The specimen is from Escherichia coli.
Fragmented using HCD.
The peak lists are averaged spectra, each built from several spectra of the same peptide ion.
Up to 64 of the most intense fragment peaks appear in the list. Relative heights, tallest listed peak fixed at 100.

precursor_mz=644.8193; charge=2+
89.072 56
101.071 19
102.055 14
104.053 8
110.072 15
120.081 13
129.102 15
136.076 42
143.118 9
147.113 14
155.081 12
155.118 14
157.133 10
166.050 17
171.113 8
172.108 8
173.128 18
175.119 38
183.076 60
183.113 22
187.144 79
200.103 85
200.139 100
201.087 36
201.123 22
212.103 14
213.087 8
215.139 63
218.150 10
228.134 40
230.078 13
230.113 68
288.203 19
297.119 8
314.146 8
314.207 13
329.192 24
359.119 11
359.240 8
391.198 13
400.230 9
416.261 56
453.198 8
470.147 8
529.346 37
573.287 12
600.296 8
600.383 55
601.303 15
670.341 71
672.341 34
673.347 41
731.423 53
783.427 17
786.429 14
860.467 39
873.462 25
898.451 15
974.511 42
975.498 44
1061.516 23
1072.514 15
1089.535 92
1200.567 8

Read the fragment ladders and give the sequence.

A precursor at m/z 644.8193 with charge 2+ means a neutral mass of 1287.624 Da.

y series, read from the C-terminus, starting from water plus a proton (19.018):
y1 175.119: +156.101 = R
y2 288.203: +113.084 = L/I
y3 359.240: +71.037 = A
y4 416.261: +57.021 = G
y5 529.346: +113.085 = L/I
y6 600.383: +71.037 = A
y7 731.423: +131.040 = M
y8 860.467: +129.044 = E
y9 975.498: +115.031 = D
y10 1089.535: +114.037 = N
From the last y ion up to MH+: 199.10 = a gap consistent with A + Q

From a start of one proton (1.007), the b ions read from the N-terminal end:
b2 200.103: +199.096 = a gap consistent with A + Q
b3 314.146: +114.043 = N

Combined: [gap 199.096]NDEMALGALR. These steps give only the mass of each gap. Leu and Ile weigh the same, so both are written L.

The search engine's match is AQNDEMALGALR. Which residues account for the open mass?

AQ weighs 199.096, for the gap of 199.096.
Peptide mass: 1287.624 Da (calculated).

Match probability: 99%
Ions assigned: 1089.535 = y10, 200.103 = b2, 183.076 = b2-NH3, 416.261 = y4, 600.383 = y6, 731.423 = y7, 975.498 = y9, 860.467 = y8, 175.119 = y1, 529.346 = y5, 288.203 = y2, 101.071 = immonium Q, 1072.514 = y10-NH3, 102.055 = immonium E, 359.119 = int. NDE, 297.119 = b3-NH3, 104.053 = immonium M, 359.240 = y3, 172.108 = a2, 314.146 = b3, 1200.567 = y11-NH3, 600.296 = y11-H2O^2+